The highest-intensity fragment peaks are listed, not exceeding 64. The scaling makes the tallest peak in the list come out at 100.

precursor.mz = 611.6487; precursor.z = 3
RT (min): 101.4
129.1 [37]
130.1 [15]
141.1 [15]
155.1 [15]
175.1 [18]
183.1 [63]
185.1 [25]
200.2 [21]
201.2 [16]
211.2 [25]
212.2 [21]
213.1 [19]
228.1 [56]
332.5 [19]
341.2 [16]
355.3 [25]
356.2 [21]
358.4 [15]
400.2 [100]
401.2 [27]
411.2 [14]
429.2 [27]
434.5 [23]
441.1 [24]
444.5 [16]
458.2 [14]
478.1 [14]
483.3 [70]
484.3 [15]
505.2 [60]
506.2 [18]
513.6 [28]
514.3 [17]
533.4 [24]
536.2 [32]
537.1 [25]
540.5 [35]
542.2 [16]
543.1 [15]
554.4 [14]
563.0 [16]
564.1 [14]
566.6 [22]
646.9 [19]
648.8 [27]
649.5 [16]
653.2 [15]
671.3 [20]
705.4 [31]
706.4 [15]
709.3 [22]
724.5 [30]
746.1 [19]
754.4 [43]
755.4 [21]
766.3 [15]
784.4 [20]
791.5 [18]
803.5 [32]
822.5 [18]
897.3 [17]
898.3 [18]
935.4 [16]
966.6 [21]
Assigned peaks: 175.1 y1, 211.2 b2-NH3, 228.1 b2, 400.2 y3, 401.2 y3 13C, 483.3 y4-H3PO4, 484.3 y4-H3PO4 13C, 536.2 y13+++, 540.5 y9-H3PO4++, 563.0 b10++, 646.9 y10++, 709.3 y5, 724.5 y6-H3PO4, 754.4 y13-H3PO4++ or y12++, 803.5 y13++, 822.5 y6, 898.3 b8, 935.4 y7, 966.6 y8-H3PO4
First choice: LNPDTDLELIKT[Phospho]PQR
How sure: near certain
Calculated mass: 1831.9081 Da | Matched intensity: 39% | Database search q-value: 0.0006 | Protein: Serine/threonine-protein phosphatase 2A 56 kDa regulatory subunit delta isoform (RTS1, P38903) | Protein positions: 246-260 | Order not fixed by the main ion series: L1-N2, P3-T5, D6-E8, K11-T12, P13-Q14

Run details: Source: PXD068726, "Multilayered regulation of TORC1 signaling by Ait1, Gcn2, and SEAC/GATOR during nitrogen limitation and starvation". The sample under study is from Saccharomyces cerevisiae. Proteins reduced/alkylated (TCEP, iodoacetamide), digested with LysC then trypsin, C18 desalted, phosphopeptides enriched with Ti(IV)-IMAC (flow-through kept for total protein); label-free LC-MS/MS on Orbitrap Fusion Lumos. Proteolysis was carried out with trypsin. Mass spectrometer used: Orbitrap Fusion Lumos. Low-resolution MS/MS; allow 0.5 m/z on fragment masses.